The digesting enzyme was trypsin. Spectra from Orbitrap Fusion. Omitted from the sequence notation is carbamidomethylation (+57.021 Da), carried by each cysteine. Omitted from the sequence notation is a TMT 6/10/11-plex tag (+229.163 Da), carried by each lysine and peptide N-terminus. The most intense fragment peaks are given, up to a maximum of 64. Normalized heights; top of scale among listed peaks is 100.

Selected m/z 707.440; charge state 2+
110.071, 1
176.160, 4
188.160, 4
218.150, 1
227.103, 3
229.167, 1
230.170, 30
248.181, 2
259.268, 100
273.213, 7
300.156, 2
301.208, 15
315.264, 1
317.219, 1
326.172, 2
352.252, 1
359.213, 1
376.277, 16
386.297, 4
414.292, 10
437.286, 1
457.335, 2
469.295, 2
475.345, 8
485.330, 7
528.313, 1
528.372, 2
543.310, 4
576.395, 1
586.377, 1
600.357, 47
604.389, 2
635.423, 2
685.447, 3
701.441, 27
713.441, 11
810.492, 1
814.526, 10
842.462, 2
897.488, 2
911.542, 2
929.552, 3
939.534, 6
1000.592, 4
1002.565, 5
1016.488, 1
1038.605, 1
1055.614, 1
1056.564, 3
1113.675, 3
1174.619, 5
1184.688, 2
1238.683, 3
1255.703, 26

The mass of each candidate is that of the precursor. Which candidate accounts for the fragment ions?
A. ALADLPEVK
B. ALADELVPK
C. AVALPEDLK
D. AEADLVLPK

The peptide is ALADLPEVK (A). b and y ions matched in the spectrum: 16 for A, 10 for B, 6 for C and 4 for D.

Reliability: firm
Marked peaks: 227.10 -> int PE, 230.17 -> cleaved tag, 273.21 -> a1, 300.16 -> int LAD, 301.21 -> b1, 326.17 -> int DLP, 376.28 -> y1, 386.30 -> a2, 414.29 -> b2, 457.34 -> a3, 475.35 -> y2, 485.33 -> b3, 586.38 -> y3-H2O, 600.36 -> b4, 604.39 -> y3, 685.45 -> a5, 701.44 -> y4, 713.44 -> b5, 810.49 -> b6, 814.53 -> y5, 911.54 -> y6-H2O, 929.55 -> y6, 939.53 -> b7, 1000.59 -> y7, 1038.61 -> b8, 1113.68 -> y8